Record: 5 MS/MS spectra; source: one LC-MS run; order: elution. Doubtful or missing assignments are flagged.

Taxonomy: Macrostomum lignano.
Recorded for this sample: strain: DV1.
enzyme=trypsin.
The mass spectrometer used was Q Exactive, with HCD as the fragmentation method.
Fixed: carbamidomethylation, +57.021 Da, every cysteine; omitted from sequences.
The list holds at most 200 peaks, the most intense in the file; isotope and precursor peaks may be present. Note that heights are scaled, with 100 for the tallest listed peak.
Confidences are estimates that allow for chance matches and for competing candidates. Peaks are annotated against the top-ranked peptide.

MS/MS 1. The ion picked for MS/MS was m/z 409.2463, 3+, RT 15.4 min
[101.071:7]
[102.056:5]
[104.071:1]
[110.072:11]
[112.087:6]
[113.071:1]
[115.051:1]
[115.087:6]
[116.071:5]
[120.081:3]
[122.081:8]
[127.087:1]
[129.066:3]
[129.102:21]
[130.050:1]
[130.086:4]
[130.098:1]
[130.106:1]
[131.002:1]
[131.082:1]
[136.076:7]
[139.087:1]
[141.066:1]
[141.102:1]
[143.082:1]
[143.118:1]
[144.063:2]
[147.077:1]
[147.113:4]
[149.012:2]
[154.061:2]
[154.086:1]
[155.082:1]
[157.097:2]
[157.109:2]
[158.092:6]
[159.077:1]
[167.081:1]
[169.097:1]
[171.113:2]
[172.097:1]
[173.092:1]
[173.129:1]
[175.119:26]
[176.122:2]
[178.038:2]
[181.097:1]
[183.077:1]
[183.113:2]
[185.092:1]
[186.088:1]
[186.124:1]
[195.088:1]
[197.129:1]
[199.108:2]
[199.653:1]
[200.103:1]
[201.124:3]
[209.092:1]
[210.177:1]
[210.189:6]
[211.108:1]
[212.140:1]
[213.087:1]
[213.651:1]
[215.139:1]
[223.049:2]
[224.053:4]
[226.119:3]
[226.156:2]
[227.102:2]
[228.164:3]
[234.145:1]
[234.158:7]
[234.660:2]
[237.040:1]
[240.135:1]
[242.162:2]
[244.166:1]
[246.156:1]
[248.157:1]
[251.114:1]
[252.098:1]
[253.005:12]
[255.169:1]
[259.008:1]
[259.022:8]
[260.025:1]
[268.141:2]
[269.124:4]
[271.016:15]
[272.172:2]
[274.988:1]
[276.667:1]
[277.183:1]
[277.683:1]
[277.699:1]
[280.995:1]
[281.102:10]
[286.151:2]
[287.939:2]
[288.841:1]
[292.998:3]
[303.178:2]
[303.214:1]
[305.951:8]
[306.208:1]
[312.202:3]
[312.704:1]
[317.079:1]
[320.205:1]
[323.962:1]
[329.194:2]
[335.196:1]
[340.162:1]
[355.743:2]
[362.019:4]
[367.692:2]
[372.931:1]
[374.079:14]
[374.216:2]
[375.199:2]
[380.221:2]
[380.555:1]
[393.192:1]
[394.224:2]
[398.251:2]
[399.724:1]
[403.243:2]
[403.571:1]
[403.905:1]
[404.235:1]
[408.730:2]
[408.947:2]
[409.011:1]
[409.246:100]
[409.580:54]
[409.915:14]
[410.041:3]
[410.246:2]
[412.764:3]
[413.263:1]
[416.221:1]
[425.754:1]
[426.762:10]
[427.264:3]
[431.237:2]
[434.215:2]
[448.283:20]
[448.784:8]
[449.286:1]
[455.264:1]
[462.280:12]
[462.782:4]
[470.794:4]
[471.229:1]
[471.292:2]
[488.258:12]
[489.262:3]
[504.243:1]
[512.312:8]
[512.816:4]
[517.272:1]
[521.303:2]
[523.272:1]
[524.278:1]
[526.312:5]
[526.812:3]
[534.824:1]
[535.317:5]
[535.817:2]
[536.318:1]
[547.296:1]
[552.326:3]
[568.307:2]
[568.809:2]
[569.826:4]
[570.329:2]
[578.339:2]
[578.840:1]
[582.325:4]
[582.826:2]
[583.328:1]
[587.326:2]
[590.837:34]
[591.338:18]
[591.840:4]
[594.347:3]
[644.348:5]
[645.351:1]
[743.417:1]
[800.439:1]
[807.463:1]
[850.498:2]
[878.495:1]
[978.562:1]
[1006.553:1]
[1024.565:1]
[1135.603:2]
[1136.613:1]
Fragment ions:
  101.071 Imm-Q
  112.087 Imm-R-NH3
  127.087 b2-NH3^2
  157.109 y1-H2O
  158.092 y1-NH3
  175.119 y1
  176.122 y1 isotope
  286.151 y2-NH3
  303.178 y2
  398.251 b3
  403.243 p-H2O^3
  403.571 p-NH3^3
  403.905 p-NH3^3 isotope
  409.246 p^3
  409.580 p^3 isotope
  409.915 p^3 2nd isotope
  410.246 p^3 3rd isotope
  431.237 y3
  462.280 b7^2
  462.782 b7^2 isotope
  526.312 b4
  535.317 y8^2
  535.817 y8^2 isotope
  536.318 y8^2 2nd isotope
Interpretation: RLQQLRQQR
P(correct): 90%

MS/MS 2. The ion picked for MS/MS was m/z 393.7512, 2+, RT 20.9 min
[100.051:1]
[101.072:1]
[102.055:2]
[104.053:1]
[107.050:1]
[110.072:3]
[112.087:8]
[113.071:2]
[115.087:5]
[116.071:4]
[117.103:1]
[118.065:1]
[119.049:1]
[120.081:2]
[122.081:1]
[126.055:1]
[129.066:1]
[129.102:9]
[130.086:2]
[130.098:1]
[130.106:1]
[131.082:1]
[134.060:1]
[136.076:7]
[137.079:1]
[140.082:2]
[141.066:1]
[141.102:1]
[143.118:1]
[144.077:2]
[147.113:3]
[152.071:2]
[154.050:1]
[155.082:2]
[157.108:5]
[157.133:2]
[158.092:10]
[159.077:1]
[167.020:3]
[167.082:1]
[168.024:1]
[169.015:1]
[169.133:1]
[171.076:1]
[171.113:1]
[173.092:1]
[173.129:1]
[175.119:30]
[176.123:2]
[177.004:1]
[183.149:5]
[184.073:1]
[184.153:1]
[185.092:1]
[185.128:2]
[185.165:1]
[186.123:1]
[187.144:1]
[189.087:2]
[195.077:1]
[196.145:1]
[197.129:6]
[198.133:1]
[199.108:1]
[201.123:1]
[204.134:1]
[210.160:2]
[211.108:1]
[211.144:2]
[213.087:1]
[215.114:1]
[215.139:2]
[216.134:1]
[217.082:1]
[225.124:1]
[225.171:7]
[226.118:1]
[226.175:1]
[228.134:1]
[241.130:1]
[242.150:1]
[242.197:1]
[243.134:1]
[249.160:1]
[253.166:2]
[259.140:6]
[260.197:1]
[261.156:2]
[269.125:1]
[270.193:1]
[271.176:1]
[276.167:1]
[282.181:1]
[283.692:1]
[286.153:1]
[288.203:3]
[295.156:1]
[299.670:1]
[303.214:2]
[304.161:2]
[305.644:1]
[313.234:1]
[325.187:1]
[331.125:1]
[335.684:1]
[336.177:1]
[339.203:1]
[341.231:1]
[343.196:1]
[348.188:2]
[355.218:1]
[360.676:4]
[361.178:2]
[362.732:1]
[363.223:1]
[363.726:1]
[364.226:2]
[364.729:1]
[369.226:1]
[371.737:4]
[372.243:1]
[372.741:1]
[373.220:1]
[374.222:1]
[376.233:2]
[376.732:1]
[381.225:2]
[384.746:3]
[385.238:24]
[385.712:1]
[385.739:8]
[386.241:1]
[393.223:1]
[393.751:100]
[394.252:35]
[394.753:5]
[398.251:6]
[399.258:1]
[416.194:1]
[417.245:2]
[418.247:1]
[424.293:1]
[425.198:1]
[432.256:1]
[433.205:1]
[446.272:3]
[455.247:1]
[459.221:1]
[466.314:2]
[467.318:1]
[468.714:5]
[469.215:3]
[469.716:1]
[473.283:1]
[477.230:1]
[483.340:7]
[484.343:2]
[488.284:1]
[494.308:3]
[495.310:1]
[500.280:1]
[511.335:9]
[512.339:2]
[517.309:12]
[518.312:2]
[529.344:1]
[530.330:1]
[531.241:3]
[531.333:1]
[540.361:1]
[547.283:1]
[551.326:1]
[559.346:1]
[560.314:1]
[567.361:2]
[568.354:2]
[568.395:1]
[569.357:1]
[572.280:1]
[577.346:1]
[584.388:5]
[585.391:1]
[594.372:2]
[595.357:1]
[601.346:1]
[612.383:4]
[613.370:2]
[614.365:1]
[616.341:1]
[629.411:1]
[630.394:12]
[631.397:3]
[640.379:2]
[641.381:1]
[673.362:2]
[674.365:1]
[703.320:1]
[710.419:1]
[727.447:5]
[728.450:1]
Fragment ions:
  112.087 Imm-R-NH3
  157.108 y1-H2O
  158.092 y1-NH3
  175.119 y1
  176.123 y1 isotope
  242.150 int. IAG
  242.197 a2
  253.166 b2-NH3
  270.193 b2
  271.176 y2-NH3
  288.203 y2
  313.234 a3
  341.231 b3
  343.196 int. IAGT
  381.225 b4-NH3
  384.746 p-H2O^2
  385.238 p-NH3^2
  385.739 p-NH3^2 isotope
  386.241 p-NH3^2 2nd isotope
  393.751 p^2
  394.252 p^2 isotope
  394.753 p^2 2nd isotope
  398.251 b4
  399.258 b4 isotope
  446.272 y4
  500.280 y5-NH3
  517.309 y5
  518.312 y5 isotope
  584.388 a6
  585.391 a6 isotope
  594.372 b6-H2O
  595.357 b6-NH3
  612.383 b6
  613.370 y6-NH3
  630.394 y6
  631.397 y6 isotope
Interpretation: RIAGTLR
P(correct): 45%
Not ruled out: RLALGTR, 40%
The evidence is split between these peptides.

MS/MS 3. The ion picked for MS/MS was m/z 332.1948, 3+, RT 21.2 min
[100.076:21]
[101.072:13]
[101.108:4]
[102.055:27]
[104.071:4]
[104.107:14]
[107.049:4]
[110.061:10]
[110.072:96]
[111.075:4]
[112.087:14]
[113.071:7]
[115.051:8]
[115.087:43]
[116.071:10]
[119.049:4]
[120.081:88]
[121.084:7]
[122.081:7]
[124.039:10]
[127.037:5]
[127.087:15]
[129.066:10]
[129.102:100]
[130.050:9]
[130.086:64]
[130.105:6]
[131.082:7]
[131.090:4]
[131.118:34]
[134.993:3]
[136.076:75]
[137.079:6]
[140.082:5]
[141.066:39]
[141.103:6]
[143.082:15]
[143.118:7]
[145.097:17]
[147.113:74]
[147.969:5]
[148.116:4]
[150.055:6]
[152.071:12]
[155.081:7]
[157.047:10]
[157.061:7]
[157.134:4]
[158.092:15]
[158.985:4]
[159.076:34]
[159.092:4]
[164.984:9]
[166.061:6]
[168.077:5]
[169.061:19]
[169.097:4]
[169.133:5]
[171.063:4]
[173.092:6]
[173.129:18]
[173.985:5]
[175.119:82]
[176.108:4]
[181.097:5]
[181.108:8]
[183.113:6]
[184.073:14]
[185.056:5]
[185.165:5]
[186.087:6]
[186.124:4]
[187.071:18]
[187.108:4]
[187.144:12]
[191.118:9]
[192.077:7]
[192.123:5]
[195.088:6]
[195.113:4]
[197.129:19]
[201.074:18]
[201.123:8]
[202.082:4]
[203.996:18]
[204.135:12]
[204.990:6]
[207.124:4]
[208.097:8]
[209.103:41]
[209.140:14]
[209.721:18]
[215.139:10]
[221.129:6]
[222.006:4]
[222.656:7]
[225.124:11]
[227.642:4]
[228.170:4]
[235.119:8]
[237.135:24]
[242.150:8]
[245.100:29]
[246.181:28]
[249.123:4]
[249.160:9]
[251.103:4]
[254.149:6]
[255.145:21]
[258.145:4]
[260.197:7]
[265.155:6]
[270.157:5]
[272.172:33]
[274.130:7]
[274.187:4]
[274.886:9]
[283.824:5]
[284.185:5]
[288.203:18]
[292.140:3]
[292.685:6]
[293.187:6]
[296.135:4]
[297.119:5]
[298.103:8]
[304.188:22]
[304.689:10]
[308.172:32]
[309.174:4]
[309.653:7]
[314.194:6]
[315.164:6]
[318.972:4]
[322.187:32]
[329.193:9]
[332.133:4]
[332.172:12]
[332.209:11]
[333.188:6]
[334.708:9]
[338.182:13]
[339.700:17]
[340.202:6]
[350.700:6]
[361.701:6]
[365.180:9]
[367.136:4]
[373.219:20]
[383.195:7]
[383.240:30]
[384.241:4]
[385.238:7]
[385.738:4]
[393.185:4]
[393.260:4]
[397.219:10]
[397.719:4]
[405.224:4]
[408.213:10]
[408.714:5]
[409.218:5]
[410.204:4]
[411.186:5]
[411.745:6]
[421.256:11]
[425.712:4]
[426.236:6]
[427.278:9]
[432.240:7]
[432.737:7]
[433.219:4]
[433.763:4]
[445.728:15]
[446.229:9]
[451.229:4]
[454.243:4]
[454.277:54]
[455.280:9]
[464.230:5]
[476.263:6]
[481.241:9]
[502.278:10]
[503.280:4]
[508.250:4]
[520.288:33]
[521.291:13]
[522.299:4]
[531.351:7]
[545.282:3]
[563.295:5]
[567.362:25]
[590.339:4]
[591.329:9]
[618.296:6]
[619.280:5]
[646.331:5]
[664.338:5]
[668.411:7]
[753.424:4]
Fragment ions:
  101.072 Imm-Q
  101.108 Imm-K
  102.055 Imm-E
  110.072 Imm-H
  111.075 Imm-H isotope
  129.102 y1-H2O
  130.086 y1-NH3
  130.105 y1-H2O isotope
  131.090 y1-NH3 isotope
  147.113 y1
  148.116 y1 isotope
  225.124 b2-NH3
  227.642 y4^2
  228.170 y2-H2O
  242.150 b2
  246.181 y2
  284.185 y5^2
  308.172 int. AHV
  309.174 int. AHV isotope
  322.187 int. IAH
  339.700 y6-H2O^2
  340.202 y6-H2O^2 isotope
  383.240 y3
  384.241 y3 isotope
  410.204 b4-H2O
  411.186 b4-NH3
  421.256 int. IAHV
  432.240 y8-H2O^2
  451.229 int. EIAH
  454.277 y4
  455.280 y4 isotope
  567.362 y5
  753.424 y7
Interpretation: LQGEIAHVK
P(correct): 90%

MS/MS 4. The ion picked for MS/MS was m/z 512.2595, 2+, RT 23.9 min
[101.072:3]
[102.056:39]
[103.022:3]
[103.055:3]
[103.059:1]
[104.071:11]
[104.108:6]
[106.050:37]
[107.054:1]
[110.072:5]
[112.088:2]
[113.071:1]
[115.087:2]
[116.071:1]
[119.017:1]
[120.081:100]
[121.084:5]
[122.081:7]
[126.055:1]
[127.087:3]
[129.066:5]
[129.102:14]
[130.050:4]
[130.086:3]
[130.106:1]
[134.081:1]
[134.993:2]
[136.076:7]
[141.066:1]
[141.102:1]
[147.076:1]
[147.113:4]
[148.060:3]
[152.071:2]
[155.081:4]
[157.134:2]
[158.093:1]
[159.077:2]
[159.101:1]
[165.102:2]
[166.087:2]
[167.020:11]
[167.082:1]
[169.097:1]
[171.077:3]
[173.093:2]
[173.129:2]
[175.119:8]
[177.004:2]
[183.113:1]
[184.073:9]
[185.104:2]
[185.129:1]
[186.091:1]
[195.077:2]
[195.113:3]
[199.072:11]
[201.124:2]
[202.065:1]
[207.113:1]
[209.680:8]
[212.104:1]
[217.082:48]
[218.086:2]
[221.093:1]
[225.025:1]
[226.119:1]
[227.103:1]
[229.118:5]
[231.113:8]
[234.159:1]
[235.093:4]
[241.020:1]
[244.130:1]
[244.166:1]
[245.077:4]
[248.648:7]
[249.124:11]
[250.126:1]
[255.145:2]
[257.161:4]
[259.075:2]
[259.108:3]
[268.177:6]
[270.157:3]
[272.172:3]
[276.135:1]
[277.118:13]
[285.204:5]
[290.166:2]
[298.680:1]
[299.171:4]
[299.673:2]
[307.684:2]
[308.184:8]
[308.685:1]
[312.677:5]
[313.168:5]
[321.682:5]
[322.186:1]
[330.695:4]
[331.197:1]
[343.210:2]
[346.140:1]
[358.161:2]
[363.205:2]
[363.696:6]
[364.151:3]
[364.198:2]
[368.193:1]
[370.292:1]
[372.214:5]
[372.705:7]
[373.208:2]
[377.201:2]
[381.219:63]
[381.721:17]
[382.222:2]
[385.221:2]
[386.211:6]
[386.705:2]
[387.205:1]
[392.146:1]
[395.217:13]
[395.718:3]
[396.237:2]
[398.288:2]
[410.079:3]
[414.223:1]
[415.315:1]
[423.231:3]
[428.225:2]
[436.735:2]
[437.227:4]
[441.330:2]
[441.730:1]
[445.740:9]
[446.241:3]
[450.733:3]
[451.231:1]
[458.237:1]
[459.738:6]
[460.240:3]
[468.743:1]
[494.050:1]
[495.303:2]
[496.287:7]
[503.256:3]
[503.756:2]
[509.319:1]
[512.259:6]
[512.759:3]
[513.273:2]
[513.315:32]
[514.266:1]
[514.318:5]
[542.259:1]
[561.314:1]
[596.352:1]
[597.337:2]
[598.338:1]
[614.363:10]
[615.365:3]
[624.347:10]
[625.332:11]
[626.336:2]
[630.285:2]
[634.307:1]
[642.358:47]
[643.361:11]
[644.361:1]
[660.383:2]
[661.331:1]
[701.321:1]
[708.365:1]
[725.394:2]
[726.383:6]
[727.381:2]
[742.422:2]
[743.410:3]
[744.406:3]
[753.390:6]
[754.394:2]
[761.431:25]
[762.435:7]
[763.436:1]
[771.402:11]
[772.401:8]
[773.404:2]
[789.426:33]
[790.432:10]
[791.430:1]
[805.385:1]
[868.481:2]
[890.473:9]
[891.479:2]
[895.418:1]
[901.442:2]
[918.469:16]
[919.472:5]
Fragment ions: nothing assigned
Interpretation: not identified

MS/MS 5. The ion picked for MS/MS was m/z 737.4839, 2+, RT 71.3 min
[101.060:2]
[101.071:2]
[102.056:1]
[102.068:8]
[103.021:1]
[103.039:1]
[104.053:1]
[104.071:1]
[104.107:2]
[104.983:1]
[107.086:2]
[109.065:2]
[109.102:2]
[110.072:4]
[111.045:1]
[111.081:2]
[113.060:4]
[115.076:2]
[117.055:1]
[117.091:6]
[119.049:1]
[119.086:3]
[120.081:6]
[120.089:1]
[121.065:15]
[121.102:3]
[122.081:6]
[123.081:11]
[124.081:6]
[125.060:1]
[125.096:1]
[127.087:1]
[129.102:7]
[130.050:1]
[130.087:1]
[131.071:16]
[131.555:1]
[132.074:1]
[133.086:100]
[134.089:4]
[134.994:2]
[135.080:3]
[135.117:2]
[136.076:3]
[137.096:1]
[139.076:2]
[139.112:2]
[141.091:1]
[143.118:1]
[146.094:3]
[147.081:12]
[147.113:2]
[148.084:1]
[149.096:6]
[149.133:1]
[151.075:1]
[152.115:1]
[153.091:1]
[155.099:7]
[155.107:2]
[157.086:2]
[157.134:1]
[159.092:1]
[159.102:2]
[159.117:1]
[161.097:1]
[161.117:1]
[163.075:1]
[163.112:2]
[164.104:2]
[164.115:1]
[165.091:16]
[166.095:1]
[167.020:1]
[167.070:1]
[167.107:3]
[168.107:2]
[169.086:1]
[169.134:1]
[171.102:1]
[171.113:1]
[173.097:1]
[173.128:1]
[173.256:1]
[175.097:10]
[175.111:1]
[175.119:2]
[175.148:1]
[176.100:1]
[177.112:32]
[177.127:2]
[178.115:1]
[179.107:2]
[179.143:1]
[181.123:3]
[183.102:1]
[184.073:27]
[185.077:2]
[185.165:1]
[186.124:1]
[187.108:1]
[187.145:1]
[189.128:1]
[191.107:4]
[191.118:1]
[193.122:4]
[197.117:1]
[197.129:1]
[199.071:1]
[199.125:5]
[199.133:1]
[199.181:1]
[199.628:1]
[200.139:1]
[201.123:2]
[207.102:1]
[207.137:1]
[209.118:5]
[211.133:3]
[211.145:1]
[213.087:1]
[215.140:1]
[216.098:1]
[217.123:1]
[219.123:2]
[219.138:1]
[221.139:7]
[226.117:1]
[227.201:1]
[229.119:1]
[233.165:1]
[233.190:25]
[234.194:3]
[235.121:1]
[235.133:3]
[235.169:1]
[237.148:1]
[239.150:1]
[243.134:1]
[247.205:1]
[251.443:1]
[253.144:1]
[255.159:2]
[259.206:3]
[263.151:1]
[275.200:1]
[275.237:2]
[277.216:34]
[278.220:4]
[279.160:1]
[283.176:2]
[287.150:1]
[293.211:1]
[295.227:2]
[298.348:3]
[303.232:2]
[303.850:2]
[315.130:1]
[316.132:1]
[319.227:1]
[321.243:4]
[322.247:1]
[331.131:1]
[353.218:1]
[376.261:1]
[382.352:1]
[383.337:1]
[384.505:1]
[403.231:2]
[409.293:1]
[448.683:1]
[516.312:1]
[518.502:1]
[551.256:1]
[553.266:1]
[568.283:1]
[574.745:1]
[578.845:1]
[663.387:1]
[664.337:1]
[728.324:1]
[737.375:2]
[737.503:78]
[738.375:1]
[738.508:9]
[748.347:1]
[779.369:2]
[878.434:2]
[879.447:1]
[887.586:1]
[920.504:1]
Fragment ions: nothing assigned
Interpretation: no confident match